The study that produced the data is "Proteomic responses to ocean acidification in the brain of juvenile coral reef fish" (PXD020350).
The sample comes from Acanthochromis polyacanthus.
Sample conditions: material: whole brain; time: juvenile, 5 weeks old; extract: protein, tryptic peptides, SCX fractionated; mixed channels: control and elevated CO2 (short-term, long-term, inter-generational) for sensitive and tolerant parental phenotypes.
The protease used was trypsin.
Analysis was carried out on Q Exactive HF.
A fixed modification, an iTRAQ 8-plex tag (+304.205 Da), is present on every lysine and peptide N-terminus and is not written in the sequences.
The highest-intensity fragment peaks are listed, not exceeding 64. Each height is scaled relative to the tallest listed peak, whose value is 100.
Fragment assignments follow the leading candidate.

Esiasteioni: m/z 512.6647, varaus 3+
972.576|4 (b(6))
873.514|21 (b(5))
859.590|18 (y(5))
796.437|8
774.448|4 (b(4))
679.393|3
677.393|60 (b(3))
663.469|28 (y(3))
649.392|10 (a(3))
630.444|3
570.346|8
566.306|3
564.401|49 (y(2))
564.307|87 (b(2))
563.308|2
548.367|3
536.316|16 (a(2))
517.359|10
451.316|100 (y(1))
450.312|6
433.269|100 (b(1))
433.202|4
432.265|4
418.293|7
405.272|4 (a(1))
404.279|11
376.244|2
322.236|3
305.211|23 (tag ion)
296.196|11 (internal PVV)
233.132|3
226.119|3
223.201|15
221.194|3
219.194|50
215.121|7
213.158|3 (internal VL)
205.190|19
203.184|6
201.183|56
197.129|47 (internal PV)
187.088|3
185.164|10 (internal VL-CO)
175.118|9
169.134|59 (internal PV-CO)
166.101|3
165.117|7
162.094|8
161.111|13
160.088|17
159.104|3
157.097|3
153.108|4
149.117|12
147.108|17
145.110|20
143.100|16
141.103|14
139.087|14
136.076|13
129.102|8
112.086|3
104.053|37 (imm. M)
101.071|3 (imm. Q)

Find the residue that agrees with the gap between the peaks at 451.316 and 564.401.
Subtraction gives 113.085, which matches the residue mass of leucine or isoleucine (L/I) (113.084).

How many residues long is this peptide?
Number of residues: 8.

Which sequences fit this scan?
{"QMLPVVLK": "secure, 99%"}